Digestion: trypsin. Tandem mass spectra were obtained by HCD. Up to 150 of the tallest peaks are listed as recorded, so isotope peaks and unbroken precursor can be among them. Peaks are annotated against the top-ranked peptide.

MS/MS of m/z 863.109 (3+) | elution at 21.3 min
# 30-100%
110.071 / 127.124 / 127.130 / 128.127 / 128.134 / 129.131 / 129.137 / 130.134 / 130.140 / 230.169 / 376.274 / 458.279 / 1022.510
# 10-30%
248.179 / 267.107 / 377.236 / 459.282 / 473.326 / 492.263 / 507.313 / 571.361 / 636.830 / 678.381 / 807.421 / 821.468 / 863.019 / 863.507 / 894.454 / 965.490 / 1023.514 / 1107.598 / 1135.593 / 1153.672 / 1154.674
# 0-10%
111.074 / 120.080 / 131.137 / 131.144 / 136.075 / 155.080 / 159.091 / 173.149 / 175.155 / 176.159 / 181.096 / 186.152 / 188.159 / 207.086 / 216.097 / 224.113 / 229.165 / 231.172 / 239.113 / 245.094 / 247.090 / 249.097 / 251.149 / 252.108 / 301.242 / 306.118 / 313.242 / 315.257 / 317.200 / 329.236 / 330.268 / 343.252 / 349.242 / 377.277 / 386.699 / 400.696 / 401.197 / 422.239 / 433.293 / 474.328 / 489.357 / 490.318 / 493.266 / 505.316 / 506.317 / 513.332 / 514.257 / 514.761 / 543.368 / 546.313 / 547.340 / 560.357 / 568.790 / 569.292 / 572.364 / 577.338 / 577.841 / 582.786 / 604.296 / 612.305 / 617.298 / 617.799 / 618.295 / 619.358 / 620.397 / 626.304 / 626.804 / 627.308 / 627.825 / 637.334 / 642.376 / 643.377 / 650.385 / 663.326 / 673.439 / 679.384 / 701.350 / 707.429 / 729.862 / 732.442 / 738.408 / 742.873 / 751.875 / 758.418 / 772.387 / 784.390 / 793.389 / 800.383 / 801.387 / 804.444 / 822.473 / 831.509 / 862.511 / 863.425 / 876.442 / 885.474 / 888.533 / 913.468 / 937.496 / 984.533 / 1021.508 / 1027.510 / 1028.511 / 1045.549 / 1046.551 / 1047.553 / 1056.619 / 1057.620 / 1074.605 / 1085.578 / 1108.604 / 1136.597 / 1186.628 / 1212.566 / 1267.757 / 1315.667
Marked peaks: imm. H 110.07, imm. H M+1 111.07, imm. F 120.08, reporter ion 127.12, reporter ion 127.13, reporter ion 128.13, reporter ion 128.13, reporter ion 129.13, reporter ion 129.14, reporter ion 130.13, reporter ion 130.14, reporter ion 131.14, reporter ion 131.14, imm. Y 136.08, int SAG 216.10, whole tag 230.17, whole tag M+1 231.17, int HE-28 239.11, int HE-18 249.10, int IH 251.15, int HE 267.11, a1 349.24, y1 376.27, b1 377.24, y1 M+1 377.28, b2 490.32, y2 507.31, b3 547.34, y3 620.40, b10-18^2+ 627.83, b10^2+ 636.83, b10^2+ M+1 637.33, a4 650.39, b4 678.38, b4 M+1 679.38, b11^2+ 701.35, y4 707.43, b12-18^2+ 742.87, b12^2+ 751.88, b13-18^2+ 793.39, y5-17 804.44, b5 807.42, y5 821.47, y5 M+1 822.47, b6-18 876.44, b6 894.45, a7 937.50, b7 965.49, y6 984.53, b8 1022.51, b8 M+1 1023.51, y7 1085.58, a9 1107.60, a9 M+1 1108.60, b9 1135.59, b9 M+1 1136.60, y8 1186.63, y9 1315.67
Putative peptide: [TMT6plex]-FIGMESAGIHETTYNSIMK[TMT6plex], confident
PTMs: a TMT 6/10/11-plex tag on the N-terminus and a TMT 6/10/11-plex tag on K19
Molecular formula: C109[13C]8H185N25[15N]2O34S2
Theoretical neutral mass: 2586.3228 Da
Neutral mass: 2586.305 Da
Peptide ends: one end was not made by the enzyme
Order taken from the database: none